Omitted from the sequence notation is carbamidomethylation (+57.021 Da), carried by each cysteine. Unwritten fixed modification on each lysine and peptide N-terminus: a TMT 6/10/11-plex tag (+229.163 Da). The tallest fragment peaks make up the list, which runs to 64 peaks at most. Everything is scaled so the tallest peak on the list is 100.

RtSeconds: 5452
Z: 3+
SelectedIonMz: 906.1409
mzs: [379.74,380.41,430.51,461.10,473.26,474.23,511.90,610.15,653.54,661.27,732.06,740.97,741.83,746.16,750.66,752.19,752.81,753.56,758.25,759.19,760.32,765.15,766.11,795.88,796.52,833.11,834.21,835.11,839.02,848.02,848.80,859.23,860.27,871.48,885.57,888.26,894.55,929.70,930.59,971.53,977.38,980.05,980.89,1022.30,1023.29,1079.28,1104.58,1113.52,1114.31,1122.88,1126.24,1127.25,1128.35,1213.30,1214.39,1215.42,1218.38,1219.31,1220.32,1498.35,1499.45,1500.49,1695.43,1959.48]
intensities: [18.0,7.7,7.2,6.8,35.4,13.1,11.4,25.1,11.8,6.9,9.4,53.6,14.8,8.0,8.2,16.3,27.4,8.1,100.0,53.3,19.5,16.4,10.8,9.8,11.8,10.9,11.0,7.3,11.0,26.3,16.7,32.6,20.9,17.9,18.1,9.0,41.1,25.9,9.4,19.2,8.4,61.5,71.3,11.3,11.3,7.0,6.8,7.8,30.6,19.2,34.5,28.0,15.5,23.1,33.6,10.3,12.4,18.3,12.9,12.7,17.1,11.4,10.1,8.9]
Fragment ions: y2 +PK 473.26 | y4 +TS 661.27 | y5 +P 758.25 | y5^2 379.74 | y6 +T 859.23 | y6^2 430.51 | y7 +Y 1022.30 | y7^2 511.90 | y9 +PV 1218.38 | y10^2 +S 653.54 | y12^2 +PT 752.81 | y13^2 +S 795.88 | b5 765.15 | b8 +PTY 1126.24 | b9 +S 1213.30 | b12 +PTS 1498.35 | b14^2 +PV 848.02 | b15^2 +Y 929.70 | b16^2 +T 980.05 | b18^2 +PT 1079.28 | b19^2 +S 1122.88 | y8-NH3 1104.58 | b12-H2O^2 740.97 | b19-H2O^2 1113.52 | a6 834.21 | y2 isotope 474.23 | y5 isotope 759.19 | y6 isotope 860.27 | b8 isotope 1127.25
Possible peptides:
1) YSPTSPTYSPTSPVYTPTSPK (prob. 99%)
PTMs: only the fixed ones
Formula: C119[13C]8H192N24[15N]2O39
Monoisotopic mass: 2715.4049 Da
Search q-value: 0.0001
Order taken from the database: Y1-S5, P6-Y8, P10-T11, P13-V14, P20-K21

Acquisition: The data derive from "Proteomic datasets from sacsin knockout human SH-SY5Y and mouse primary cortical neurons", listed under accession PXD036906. Species: Mus musculus. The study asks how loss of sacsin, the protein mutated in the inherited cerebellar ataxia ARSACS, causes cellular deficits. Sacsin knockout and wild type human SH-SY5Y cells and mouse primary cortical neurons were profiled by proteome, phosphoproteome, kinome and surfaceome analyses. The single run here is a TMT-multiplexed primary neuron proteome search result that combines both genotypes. Proteolytic enzyme: trypsin. Dissociation method: CID. The fragment scans are low resolution (about ±0.5 m/z).